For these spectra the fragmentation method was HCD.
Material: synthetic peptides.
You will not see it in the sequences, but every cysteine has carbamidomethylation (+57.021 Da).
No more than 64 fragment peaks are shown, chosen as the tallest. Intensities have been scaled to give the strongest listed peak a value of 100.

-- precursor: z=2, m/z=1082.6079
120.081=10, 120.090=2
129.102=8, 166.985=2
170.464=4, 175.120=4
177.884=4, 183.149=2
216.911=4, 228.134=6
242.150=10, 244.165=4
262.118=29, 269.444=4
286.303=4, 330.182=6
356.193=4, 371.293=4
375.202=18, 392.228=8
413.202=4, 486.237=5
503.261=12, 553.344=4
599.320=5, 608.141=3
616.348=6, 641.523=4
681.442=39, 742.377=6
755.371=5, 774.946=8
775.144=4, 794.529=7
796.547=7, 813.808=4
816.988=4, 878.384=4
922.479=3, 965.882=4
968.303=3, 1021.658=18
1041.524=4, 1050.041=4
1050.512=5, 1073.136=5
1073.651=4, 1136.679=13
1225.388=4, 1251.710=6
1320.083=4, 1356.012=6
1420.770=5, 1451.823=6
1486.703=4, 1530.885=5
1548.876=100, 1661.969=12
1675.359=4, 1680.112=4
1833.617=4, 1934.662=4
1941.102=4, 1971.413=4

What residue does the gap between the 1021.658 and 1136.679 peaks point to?
Delta = 115.021; match: aspartate (D) (residue mass 115.027).

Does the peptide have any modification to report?
No, none to report.

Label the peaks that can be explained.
{"1548.876": "y14", "681.442": "y6", "262.118": "b2", "1021.658": "y9", "375.202": "b3", "1136.679": "y10", "1661.969": "y15", "503.261": "b4", "120.081": "Imm-F", "242.150": "internal LQ", "774.946": "y14++", "129.102": "y1-H2O", "794.529": "y7", "1451.823": "y13", "616.348": "b5", "1251.710": "y11", "228.134": "internal NL", "486.237": "b4-NH3", "599.320": "b5-NH3", "1530.885": "y14-H2O", "356.193": "internal NLQ", "413.202": "internal PSLD", "244.165": "y2"}

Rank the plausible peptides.
FNLQLPSLDDQVIPARLPK [0.99]

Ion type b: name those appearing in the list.
b2, b3, b4 and b5.

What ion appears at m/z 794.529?
What appears at m/z 794.529 is y7, namely the last 7 residues (IPARLPK), charge 1+.